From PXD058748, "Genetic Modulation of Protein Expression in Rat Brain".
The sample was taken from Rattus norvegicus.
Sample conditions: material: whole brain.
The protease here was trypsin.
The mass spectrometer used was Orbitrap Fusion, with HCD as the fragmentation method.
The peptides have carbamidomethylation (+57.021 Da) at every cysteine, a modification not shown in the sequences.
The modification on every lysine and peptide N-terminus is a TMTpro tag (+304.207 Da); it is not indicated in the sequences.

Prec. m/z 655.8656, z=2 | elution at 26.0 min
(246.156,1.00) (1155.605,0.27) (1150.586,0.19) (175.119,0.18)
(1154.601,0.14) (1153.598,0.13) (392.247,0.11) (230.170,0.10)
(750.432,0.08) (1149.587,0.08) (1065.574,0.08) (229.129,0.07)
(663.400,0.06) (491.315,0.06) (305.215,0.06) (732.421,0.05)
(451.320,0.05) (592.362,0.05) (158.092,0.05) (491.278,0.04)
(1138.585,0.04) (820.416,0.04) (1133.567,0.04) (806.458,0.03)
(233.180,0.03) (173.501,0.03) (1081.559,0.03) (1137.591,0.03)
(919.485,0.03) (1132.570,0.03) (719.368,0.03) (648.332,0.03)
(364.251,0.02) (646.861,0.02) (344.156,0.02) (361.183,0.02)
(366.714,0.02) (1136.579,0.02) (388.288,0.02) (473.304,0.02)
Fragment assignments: 175.119 y1 +R, 246.156 y2 +A, 361.183 y3 +D, 648.332 y6 +SLS, 719.368 y7 +A, 820.416 y8 +T, 919.485 y9 +V, 392.247 b1 +S, 491.315 b2 +V, 592.362 b3 +T, 663.400 b4 +A, 750.432 b5 +S, 1065.574 b8 +LSD, 158.092 y1-NH3, 229.129 y2-NH3, 344.156 y3-NH3, 473.304 b2-H2O, 732.421 b5-H2O, 364.251 a1, 646.861 precursor-H2O++, 305.215 intact tag
Top candidate: SVTASLSDAR 99%
Formula: C48[13C]7H96N14[15N]2O20
Explained intensity: 61%
Backbone bonds with an ion: 8 of 9
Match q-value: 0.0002
Organism: Rattus norvegicus
Measured neutral mass: 1309.717 Da